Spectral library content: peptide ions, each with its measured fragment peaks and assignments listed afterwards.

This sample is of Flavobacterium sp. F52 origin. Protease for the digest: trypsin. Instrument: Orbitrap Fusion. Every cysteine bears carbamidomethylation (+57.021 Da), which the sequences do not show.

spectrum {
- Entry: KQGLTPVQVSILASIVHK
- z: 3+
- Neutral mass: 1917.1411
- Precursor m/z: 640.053
#m/z	相対強度	帰属
284.172	151	y2
304.685	66
313.186	93	b6(2+)
325.189	139
348.722	98
365.223	44
371.233	88
383.241	153	y3
384.742	85
400.217	46	internal QGLT
410.235	42	b4-NH3
418.238	40	b8-NH3(2+)
424.255	97	internal PVQV
426.231	56	internal TPVQ
426.748	231	b8(2+)
428.269	44
462.288	71
467.276	46	b9-H2O(2+)
476.284	141	b9(2+)
480.289	48
484.297	90	y9(2+)
493.280	49
496.321	131	y4
497.294	80
500.312	39
508.283	82
510.304	163	b5-H2O
510.794	388	b10-H2O(2+)
512.302	41
519.799	200	b10(2+)
525.300	60
528.312	586	b5
534.331	50
553.338	73
567.339	159	b11-H2O(2+)
583.352	312	y5
588.851	54	y11-H2O(2+)
589.358	56	y11-H2O(2+) isotope
589.845	47
594.322	36
596.340	59
636.386	60	y6-H2O
654.390	999	y6
695.918	60	y13(2+)
696.427	108
702.905	40	b14-H2O(2+)
706.421	45	b7-H2O
707.417	49
708.403	39
724.431	830	b7
741.447	45
746.443	37	y14(2+)
746.945	99
749.452	54
767.474	968	y7
777.415	69
852.489	557	b8
880.556	394	y8
895.530	50	y17(2+)
951.559	117	b9
967.591	590	y9
1020.583	169	b10-H2O
1038.591	156	b10
1066.658	197	y10
}
Probability: 99%